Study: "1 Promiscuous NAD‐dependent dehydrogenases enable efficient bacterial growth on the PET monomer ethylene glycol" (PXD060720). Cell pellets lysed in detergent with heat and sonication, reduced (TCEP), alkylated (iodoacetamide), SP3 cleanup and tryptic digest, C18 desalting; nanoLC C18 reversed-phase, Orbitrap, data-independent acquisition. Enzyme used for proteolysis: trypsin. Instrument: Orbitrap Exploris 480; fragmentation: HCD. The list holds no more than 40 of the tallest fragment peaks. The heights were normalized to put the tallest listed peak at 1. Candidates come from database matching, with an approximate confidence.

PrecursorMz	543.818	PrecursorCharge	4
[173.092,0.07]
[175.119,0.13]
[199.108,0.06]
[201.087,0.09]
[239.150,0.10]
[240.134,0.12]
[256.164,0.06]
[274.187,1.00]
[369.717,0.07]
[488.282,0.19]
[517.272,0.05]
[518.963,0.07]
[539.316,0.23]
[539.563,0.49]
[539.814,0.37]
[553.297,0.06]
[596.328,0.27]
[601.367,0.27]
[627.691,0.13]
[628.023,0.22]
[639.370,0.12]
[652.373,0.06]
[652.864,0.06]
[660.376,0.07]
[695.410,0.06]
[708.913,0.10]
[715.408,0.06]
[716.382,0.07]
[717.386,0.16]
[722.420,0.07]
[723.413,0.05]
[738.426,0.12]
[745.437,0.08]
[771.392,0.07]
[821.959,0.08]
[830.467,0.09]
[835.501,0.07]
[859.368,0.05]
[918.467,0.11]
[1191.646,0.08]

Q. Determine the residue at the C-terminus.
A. Arginine, i.e. R.

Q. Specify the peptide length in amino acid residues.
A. Peptide length = 19 residues.

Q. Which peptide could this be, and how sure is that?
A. QKAELLGIKPENIHIVDVR
Confidence in the match: confident, 99%

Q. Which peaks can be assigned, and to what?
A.
m/z 173.092: internal AE-CO
m/z 175.119: y1
m/z 201.087: internal AE
m/z 239.150: b2-H2O
m/z 240.134: b2-NH3
m/z 274.187: y2
m/z 369.717: y6++
m/z 488.282: y4
m/z 539.316: precursor-H2O++++
m/z 539.563: precursor-NH3++++
m/z 539.814: precursor-NH3++++ isotope
m/z 553.297: b5-NH3
m/z 596.328: y10++
m/z 601.367: y5
m/z 639.370: y17+++
m/z 652.373: b12-H2O++
m/z 652.864: b12-NH3++
m/z 660.376: y11++
m/z 708.913: b13-H2O++
m/z 722.420: b7-H2O
m/z 738.426: y6
m/z 835.501: b8-H2O
m/z 1191.646: y10

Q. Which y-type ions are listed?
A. y1, y2, y4, y5, y6, y10, y11 and y17.